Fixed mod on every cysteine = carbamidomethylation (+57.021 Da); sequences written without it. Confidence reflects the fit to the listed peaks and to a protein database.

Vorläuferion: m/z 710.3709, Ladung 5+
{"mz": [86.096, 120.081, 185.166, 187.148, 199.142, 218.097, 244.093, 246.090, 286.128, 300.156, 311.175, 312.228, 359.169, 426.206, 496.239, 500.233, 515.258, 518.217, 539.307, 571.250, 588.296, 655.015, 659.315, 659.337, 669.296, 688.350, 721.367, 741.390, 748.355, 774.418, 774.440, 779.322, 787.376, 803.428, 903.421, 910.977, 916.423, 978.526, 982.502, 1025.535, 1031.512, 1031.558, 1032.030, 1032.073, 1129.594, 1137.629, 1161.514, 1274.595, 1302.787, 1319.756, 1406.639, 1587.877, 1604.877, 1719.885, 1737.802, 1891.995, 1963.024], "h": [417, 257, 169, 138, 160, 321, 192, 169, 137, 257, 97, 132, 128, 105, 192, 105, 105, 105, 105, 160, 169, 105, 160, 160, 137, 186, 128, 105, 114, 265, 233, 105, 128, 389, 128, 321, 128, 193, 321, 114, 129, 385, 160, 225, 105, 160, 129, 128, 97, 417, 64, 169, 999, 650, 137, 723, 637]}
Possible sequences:
1) NMITGAAQMDGAILVVAATDGPMPQTREHILLGR: 90%
Mods: none | Monoisotopic mass: 3546.8109 Da | Source protein: Elongation factor Tu (tufA, P0A6N3) | Location: 91-124 | Protein's organism: Escherichia coli | Order not fixed by the main ion series: N1-M2, T4-A7, M9-A12, L14-V15, P22-M23, P24-R34
Assignments:
- 1604.877: y14
- 1891.995: y17
- 1719.885: y15
- 1963.024: y18
- 86.096: imm. L/I
- 1319.756: y11
- 1031.558: y19++
- 218.097: a2
- 910.977: y16++
- 774.418: y13++
- 244.093: internal DGA
- 246.090: b2
- 571.250: b6-NH3
- 659.315: b7
- 1137.629: y21++
- 312.228: internal LVV
- 1161.514: b12
- 359.169: b3
- 787.376: b8
- 1274.595: b13
- 655.015: y18+++
- 515.258: internal QTRE
- 539.307: y9-NH3++

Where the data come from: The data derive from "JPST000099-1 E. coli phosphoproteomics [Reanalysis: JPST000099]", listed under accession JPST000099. Sample organism: Escherichia coli. Protease: trypsin. Note that the instrument was TripleTOF 5600.